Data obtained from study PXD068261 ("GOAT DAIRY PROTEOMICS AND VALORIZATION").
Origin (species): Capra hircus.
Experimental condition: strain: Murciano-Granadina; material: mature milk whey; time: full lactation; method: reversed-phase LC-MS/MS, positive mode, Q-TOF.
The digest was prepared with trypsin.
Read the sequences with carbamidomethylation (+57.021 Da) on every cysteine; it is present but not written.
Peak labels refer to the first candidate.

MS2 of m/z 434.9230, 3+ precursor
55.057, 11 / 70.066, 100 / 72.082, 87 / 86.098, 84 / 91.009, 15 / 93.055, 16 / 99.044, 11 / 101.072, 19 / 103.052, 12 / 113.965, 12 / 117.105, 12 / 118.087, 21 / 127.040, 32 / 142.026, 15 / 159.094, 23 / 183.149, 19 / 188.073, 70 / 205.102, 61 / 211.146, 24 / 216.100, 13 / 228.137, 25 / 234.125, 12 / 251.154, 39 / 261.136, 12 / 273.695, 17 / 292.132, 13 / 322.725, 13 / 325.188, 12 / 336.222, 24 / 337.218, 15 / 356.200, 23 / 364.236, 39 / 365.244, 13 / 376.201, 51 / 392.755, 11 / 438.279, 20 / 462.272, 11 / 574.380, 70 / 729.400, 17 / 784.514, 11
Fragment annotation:
| m/z | ion |
|---|---|
| 70.066 | P immonium |
| 72.082 | V immonium |
| 86.098 | L/I immonium |
| 101.072 | Q immonium |
| 159.094 | W immonium |
| 205.102 | y1 |
| 211.146 | int(LP) |
| 216.100 | int(QS) |
| 228.137 | int(VQ) |
| 251.154 | b2 |
| 292.132 | y2 |
| 336.222 | b6^2 |
| 364.236 | b3 |
| 392.755 | b7^2 |
| 438.279 | int(PLVQ) |
| 574.380 | b5 |
| 729.400 | y6 |
| 784.514 | b7 |
Suggested sequence: LHLPLPLVQSW (prob. 99%)
PTMs: none; Elemental formula: C64H99N15O14; Precursor error: -1.9 ppm; Explained intensity: 61%; Cleavages seen: 7 of 10; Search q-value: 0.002; Neutral mass: 1301.747 Da; Stretches of unproven order: L1-H2, P4-L5, V8-Q9